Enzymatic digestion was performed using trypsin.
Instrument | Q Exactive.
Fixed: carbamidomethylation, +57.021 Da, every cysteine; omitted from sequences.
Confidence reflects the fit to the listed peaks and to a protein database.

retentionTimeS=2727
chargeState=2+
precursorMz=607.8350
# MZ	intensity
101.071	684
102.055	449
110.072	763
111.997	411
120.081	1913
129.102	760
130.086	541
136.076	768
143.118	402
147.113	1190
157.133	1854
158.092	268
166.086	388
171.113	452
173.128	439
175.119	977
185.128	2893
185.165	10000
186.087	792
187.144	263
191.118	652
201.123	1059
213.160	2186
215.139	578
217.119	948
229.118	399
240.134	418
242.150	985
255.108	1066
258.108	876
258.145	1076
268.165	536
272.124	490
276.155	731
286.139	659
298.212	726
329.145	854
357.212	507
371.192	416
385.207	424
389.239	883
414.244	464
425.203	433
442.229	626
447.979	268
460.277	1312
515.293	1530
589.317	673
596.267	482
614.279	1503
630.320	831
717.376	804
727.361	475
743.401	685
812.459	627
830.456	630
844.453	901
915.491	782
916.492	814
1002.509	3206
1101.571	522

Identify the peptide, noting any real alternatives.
{"LVGDIQEAIEK": "near certain, 99%"}

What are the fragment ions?
101.071: immonium Q; 102.055: immonium E; 129.102: y1-H2O; 130.086: y1-NH3; 147.113: y1; 157.133: internal AI-CO; 185.128: internal AI; 185.165: a2; 201.123: internal DI-CO; 213.160: b2; 229.118: internal DI; 242.150: internal IQ; 258.108: internal QE; 258.145: y2-H2O; 272.124: internal VGD; 276.155: y2; 286.139: internal GDI; 329.145: internal QEA; 357.212: a4; 371.192: internal IQE; 385.207: b4; 389.239: y3; 442.229: internal IQEA; 460.277: y4; 589.317: y5; 717.376: y6; 812.459: y7-H2O; 830.456: y7; 1002.509: y9; 1101.571: y10

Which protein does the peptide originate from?
ATP synthase subunit beta (atpD, Q31KS4), residues 466 to 476.

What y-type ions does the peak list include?
y1, y2, y3, y4, y5, y6, y7, y9 and y10.

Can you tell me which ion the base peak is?
m/z 185.165 represents a2, namely the first 2 residues (LV), charge 1+, minus CO.